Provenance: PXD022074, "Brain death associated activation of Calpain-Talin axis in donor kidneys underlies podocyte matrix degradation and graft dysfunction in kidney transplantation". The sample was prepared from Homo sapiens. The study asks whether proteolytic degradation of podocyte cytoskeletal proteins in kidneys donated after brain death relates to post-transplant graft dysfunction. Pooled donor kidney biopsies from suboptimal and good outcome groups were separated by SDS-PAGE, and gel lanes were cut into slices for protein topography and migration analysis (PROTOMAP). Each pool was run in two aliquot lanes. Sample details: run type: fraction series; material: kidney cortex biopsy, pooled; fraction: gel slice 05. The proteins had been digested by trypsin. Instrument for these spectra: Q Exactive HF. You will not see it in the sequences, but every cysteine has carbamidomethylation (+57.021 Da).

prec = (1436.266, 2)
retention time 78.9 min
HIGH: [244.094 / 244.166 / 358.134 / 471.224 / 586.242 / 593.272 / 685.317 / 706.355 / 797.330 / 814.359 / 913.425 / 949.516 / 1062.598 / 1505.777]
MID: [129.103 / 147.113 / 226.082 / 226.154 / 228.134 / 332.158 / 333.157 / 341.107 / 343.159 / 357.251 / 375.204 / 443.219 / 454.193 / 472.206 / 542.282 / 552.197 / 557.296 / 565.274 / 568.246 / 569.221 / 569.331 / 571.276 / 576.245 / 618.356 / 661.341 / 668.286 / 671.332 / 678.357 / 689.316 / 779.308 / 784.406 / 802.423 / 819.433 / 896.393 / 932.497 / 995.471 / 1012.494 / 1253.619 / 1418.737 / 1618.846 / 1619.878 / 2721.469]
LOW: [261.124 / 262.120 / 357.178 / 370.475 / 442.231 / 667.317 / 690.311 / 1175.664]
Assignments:
- 147.113: y1
- 244.166: y2
- 357.251: y3
- 618.356: y5
- 949.516: y8
- 1062.598: y9
- 1175.664: y10
- 1505.777: y13
- 244.094: b2
- 358.134: b3
- 471.224: b4
- 586.242: b5
- 685.317: b6
- 814.359: b7
- 913.425: b8
- 1012.494: b9
- 1253.619: b11
- 129.103: y1-H2O
- 226.154: y2-H2O
- 932.497: y8-NH3
- 226.082: b2-H2O
- 341.107: b3-NH3
- 454.193: b4-NH3
- 568.246: b5-H2O
- 569.221: b5-NH3
- 667.317: b6-H2O
- 668.286: b6-NH3
- 797.330: b7-NH3
- 896.393: b8-NH3
- 995.471: b9-NH3
- 228.134: int NI
- 261.124: int PY
- 262.120: int NF
- 332.158: int PYA
- 333.157: int ANF
- 343.159: int NID
- 357.178: int ENI
- 375.204: int NFI
- 442.231: int NIDV
- 472.206: int ENID
- 593.272: int PYANF
- 706.355: int PYANFI
Sequence: NENIDVEVVQLISNEILPYANFIPK, 99%
Modifications: none
Elemental formula: C131H207N31O41
Share of listed intensity explained: 82%
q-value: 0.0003
Protein's organism: Homo sapiens
Measured neutral mass: 2870.517 Da